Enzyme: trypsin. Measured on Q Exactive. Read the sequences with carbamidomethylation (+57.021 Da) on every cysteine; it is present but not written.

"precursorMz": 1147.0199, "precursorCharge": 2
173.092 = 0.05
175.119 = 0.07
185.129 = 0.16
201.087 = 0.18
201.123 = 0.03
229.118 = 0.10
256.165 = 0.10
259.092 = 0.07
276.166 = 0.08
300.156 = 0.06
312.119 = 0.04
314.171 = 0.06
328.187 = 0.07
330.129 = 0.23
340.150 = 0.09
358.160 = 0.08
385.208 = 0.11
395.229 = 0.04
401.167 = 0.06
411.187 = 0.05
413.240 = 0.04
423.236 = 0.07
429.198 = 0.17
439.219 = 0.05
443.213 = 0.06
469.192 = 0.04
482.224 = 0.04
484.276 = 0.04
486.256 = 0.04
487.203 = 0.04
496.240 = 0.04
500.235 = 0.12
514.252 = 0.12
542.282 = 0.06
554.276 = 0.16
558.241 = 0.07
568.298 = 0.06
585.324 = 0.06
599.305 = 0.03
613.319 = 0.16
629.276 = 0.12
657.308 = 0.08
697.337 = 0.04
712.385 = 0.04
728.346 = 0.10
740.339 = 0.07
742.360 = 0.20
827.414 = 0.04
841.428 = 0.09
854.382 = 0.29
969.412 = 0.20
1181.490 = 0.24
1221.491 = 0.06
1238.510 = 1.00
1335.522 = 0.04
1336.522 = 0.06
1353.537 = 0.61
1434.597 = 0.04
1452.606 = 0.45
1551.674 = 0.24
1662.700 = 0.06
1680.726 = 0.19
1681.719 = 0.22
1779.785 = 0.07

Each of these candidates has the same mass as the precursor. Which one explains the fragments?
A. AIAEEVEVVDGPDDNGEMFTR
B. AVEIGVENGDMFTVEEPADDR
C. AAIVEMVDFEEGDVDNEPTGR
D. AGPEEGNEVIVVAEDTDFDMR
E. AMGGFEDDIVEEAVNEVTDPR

Candidate A. Number of matched b and y ions: 21 for A, 3 for B, 3 for C, 1 for D and 1 for E.

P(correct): 99%
Ions assigned: internal-AE-CO 173.092, y1 175.119, b2 185.129, internal-AE 201.087, internal-EV-CO 201.123, internal-EV 229.118, b3 256.165, internal-EE 259.092, y2 276.166, internal-AEE-H2O 312.119, internal-IAE 314.171, internal-VEV 328.187, internal-AEE 330.129, internal-EEV-H2O 340.150, internal-EEV 358.160, b4 385.208, y3 423.236, internal-AEEV 429.198, internal-IAEE 443.213, a5 486.256, internal-EEVE 487.203, b5-H2O 496.240, b5 514.252, y4 554.276, a6 585.324, b6 613.319, y6 740.339, b7 742.360, b8 841.428, y7 854.382, y8 969.412, y10 1181.490, y11-NH3 1221.491, y11 1238.510, y12-H2O 1335.522, y12-NH3 1336.522, y12 1353.537, y13-H2O 1434.597, y13 1452.606, y14 1551.674, y15-H2O 1662.700, y15 1680.726, y15 M+1 1681.719, y16 1779.785